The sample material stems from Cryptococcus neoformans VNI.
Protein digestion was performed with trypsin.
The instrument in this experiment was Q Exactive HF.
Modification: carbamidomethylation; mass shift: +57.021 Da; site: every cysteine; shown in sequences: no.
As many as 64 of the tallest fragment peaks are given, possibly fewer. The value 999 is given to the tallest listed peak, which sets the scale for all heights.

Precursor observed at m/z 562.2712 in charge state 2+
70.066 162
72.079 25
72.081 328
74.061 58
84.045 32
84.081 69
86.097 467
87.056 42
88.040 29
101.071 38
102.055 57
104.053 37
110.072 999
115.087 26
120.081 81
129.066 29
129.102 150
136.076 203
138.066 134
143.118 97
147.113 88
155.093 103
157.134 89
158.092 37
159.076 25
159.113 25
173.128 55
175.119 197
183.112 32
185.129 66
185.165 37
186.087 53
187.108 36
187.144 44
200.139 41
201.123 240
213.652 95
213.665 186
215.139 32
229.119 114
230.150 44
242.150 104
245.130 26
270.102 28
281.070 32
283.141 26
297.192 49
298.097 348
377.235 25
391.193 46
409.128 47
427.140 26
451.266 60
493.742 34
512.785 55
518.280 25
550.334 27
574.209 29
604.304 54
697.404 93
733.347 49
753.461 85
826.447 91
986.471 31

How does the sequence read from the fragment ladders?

Precursor (2+) at m/z 562.2712: neutral mass 1122.528 Da.

y series, reading in from the C-terminus, initial value water plus a proton (19.018):
y1 175.119: +156.101 = R
y3 451.266: +276.147 = possibly L/I + Y (order not shown)
y4 550.334: +99.068 = V
y5 697.404: +147.070 = F
y6 826.447: +129.043 = E
y7 986.471: +160.024 = C(+57.02)
Going from the last y ion to the whole peptide (MH+): 137.06 = H

Starting from a proton (1.007), the b series reads from the N-terminus:
b2 298.097: +297.090 = possibly C(+57.02) + H (order not shown)
b3 427.140: +129.043 = E
b4 574.209: +147.069 = F

Combined: HCEFV[276.147 Da]R. These steps give only the mass of each gap.

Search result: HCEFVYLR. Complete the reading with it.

YL accounts for the 276.147 gap (calc. 276.147).
Total: 1122.528 Da calculated, 1122.528 Da from the precursor.

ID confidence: very high
Assigned peaks:
175.119: y_1
451.266: y_3
550.334: y_4
697.404: y_5
826.447: y_6
986.471: y_7
493.742: y_7²⁺
298.097: b_2
427.140: b_3
574.209: b_4
158.092: y_1-NH3
409.128: b_3-H2O
270.102: a_2
72.081: Imm-V
84.045: Imm-E-H2O
86.097: Imm-L/I
102.055: Imm-E
110.072: Imm-H
120.081: Imm-F
136.076: Imm-Y